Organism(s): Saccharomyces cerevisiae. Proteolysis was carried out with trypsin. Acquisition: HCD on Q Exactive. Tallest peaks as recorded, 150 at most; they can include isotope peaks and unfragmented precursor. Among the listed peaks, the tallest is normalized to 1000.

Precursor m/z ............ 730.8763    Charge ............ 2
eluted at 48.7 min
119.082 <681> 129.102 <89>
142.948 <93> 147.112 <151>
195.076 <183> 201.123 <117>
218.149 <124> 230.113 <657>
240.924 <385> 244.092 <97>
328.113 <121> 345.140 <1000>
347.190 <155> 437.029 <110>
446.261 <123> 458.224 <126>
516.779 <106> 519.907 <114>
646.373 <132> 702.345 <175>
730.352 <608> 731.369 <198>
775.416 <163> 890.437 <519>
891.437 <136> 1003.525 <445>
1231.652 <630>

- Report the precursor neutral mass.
  1459.738 Da; that is (m/z − 1.00728) times 2.

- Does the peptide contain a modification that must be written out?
  Modifications to report: none.

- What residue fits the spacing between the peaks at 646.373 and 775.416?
  They sit 129.043 apart, and that matches glutamate (E) (residue mass 129.043).

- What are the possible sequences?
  {"TQDLLDESLVEAK": "99%"}

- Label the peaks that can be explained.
  y1	147.112
y2	218.149
y3	347.190
y4	446.261
y6	646.373
y7	775.416
y8	890.437
y9	1003.525
y11	1231.652
b2	230.113
b3	345.140
b4	458.224
y1-H2O	129.102
y2-NH3	201.123
b3-NH3	328.113
internal QD	244.092
y8 isotope	891.437

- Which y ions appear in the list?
  y1, y2, y3, y4, y6, y7, y8, y9 and y11.

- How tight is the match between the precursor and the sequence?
  The calculated m/z is 730.8776, so the error is -1.7 ppm.

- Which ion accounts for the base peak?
  What appears at m/z 345.140 is b3, namely the first 3 residues (TQD), charge 1+.

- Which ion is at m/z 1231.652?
  The annotation at m/z 1231.652 is y11, which stands for the last 11 residues (DLLDESLVEAK), charge 1+.